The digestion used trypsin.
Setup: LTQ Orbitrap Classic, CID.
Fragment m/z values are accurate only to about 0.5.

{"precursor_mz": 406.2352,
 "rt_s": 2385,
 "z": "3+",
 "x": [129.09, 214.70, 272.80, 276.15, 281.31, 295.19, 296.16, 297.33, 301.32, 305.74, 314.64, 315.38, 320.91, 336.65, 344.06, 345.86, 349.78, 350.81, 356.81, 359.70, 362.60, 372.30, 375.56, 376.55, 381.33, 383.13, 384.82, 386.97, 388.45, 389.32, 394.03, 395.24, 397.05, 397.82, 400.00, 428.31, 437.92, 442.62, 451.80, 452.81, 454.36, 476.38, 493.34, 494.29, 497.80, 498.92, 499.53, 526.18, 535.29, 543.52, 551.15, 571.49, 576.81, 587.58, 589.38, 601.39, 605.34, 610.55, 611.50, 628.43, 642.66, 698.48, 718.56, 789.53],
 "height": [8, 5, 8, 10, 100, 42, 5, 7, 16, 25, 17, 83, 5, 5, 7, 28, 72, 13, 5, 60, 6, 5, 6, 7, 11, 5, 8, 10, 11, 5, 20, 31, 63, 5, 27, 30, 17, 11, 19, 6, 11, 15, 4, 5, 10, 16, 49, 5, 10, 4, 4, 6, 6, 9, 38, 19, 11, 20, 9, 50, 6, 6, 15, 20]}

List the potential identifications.
FKEAIEALPAK [very high]

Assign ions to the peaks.
b2 276.15 | b5^2+ 295.19 | y3-H2O 297.33 | y3 315.38 | b6^2+ 359.70 | b7^2+ 395.24 | y4 428.31 | b8^2+ 451.80 | b4 476.38 | y5 499.53 | y10^2+ 535.29 | b5-H2O 571.49 | b5 589.38 | y6 628.43 | b6 718.56 | b7 789.53

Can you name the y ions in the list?
y3, y4, y5, y6 and y10.

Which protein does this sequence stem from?
Dabb family protein (BatF92_14550, A0A0P0FRP1), residues 26 to 36.

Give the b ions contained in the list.
b2, b4, b5, b6, b7 and b8.